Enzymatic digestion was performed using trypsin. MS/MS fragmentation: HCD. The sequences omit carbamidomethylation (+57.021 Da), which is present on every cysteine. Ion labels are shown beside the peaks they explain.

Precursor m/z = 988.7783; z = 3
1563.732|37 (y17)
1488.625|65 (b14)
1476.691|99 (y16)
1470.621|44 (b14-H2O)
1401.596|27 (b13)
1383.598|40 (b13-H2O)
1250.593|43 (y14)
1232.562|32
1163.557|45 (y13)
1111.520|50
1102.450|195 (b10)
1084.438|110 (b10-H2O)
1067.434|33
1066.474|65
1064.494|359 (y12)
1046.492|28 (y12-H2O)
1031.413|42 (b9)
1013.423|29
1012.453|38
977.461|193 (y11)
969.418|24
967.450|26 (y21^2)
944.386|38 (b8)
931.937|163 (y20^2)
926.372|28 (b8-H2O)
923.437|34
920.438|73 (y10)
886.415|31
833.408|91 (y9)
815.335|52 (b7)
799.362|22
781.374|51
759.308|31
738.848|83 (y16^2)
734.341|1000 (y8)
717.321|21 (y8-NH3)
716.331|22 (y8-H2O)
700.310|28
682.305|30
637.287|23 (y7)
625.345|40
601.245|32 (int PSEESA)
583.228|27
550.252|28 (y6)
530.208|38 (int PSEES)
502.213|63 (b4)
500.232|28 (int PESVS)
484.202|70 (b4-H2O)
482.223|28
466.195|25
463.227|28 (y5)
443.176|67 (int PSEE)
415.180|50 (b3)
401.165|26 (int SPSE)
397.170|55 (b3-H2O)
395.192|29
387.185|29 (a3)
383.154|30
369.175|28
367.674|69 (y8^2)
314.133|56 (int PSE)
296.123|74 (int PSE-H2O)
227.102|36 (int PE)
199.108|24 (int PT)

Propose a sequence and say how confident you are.
[+42.0106]-EDKSPSEESAPTTSPESVSGSVPSSGSSGR [99%]

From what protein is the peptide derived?
UV excision repair protein RAD23 homolog A (RAD23A, P54725), residues 120 to 149.

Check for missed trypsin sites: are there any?
Cleavage did not occur after K3; the total is 1.

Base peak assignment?
The ion at m/z 734.341 is y8, corresponding to the last 8 residues (PSSGSSGR), charge 1+.

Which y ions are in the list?
y5, y6, y7, y8, y9, y10, y11, y12, y13, y14, y16, y17, y20 and y21.